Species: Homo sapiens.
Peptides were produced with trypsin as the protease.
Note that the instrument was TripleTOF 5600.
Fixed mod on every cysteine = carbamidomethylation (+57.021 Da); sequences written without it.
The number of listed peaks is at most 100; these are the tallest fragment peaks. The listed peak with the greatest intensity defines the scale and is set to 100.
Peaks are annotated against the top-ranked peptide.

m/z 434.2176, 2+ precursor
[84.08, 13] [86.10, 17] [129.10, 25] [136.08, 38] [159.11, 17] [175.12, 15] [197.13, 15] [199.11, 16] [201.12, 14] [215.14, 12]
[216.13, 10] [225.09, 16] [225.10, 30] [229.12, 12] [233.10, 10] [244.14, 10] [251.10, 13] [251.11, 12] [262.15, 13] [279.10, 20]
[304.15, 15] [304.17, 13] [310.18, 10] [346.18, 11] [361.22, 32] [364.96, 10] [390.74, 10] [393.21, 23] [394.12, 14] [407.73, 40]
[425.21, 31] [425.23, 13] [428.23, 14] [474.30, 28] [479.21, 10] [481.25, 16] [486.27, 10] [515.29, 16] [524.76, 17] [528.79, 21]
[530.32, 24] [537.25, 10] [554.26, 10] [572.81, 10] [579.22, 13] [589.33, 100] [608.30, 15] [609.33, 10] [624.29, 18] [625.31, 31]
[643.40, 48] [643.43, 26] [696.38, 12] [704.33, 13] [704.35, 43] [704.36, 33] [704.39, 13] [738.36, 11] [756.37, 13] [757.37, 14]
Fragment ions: 175.12: y1 | 262.15: y2 | 361.22: y3 | 474.30: y4 | 589.33: y5 | 704.36: y6 | 279.10: b2 | 394.12: b3 | 244.14: y2-H2O | 425.21: prec-H2O(2+) | 86.10: imm L/I | 136.08: imm Y
Proposed peptide: YDDLVSR
Confidence: 90%
Other contenders: n/a
Mods: none
Monoisotopic mass: 866.4134 Da
Error: +8.3 ppm
Explained intensity: 30%
Cleavages seen: 6 of 6
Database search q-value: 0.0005
Protein: ADAMTS-like protein 1 (ADAMTSL1, Q8N6G6)
Position in protein: 1021-1027